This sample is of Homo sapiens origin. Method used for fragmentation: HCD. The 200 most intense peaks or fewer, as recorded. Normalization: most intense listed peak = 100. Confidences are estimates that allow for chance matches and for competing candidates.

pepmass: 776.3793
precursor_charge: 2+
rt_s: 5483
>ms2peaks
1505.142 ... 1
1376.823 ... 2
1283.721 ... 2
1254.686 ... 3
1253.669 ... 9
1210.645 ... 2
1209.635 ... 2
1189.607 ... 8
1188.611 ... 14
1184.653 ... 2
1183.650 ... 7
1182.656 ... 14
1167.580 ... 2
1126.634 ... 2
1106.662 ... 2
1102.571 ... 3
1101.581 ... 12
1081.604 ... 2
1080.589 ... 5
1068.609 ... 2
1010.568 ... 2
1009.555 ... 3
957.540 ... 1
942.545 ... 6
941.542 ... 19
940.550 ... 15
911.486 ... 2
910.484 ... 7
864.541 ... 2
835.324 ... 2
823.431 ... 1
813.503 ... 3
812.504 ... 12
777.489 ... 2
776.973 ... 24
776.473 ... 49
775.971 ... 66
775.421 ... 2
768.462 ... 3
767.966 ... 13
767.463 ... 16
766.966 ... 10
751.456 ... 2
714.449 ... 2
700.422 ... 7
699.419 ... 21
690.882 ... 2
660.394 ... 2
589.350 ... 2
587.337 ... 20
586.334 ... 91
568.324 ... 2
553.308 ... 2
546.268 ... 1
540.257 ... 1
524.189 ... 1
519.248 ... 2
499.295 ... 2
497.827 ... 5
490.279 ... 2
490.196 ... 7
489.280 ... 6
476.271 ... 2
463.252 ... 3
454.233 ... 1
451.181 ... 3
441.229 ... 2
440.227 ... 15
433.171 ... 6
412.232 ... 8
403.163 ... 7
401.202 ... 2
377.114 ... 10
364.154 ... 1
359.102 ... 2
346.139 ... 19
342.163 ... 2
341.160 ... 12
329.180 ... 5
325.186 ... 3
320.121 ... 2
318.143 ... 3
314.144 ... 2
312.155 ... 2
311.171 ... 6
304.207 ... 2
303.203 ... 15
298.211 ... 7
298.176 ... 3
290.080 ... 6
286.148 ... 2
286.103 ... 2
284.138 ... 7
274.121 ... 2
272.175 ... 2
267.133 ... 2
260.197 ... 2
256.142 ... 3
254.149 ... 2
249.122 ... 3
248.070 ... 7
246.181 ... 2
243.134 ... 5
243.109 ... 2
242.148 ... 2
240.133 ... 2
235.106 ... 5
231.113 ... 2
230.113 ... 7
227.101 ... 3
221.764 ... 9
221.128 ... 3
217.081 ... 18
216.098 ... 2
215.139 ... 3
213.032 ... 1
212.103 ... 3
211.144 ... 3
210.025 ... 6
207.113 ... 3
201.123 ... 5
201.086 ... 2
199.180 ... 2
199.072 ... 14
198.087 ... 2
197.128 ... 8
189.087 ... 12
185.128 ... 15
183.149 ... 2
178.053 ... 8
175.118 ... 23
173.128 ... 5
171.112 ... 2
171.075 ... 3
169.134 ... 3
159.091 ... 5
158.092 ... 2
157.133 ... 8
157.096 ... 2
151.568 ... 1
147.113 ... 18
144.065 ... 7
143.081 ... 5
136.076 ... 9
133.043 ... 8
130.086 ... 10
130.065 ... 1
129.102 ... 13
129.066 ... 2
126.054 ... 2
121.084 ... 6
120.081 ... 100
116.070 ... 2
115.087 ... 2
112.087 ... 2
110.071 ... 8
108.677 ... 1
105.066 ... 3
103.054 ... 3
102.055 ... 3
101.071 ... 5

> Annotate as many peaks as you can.
147.113 = y1, 246.181 = y2, 303.203 = y3, 489.280 = y4, 586.334 = y5, 699.419 = y6, 812.504 = y7, 941.542 = y8, 1101.581 = y9, 1188.611 = y10, 217.081 = b2, 364.154 = b3, 451.181 = b4, 129.102 = y1-H2O, 130.086 = y1-NH3, 199.072 = b2-H2O, 346.139 = b3-H2O, 433.171 = b4-H2O, 835.324 = b7-H2O, 189.087 = a2, 157.096 = internal GV, 183.149 = internal LP-CO, 207.113 = internal FS-CO, 211.144 = internal LP, 215.139 = internal EL-CO, 221.128 = internal TF-CO, 231.113 = internal TF-H2O, 235.106 = internal FS, 243.134 = internal EL, 248.070 = internal SC(+57.02), 249.122 = internal TF, 256.142 = internal PW-CO, 284.138 = internal PW, 290.080 = internal C(+57.02)E, 341.160 = internal PWG, 359.102 = internal SC(+57.02)E-H2O, 377.114 = internal SC(+57.02)E, 403.163 = internal C(+57.02)EL, 440.227 = internal PWGV, 490.196 = internal SC(+57.02)EL, 102.055 = imm. E, 120.081 = imm. F, 133.043 = imm. C(cam), 159.091 = imm. W, 121.084 = imm. F 13C, 304.207 = y3 13C, 342.163 = internal PWG 13C, 441.229 = internal PWGV 13C, 490.279 = y4 13C, 587.337 = y5 13C, 700.422 = y6 13C, 813.503 = y7 13C, 942.545 = y8 13C, 1189.607 = y10 13C

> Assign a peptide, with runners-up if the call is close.
- DTFSC(+57.02)ELLPWGVK - 0.99

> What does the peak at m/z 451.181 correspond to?
That peak, m/z 451.181, is b4: the first 4 residues (DTFS), charge 1+.

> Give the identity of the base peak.
The ion imm. F accounts for m/z 120.081: the immonium ion of phenylalanine.

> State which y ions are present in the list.
y1, y2, y3, y4, y5, y6, y7, y8, y9 and y10.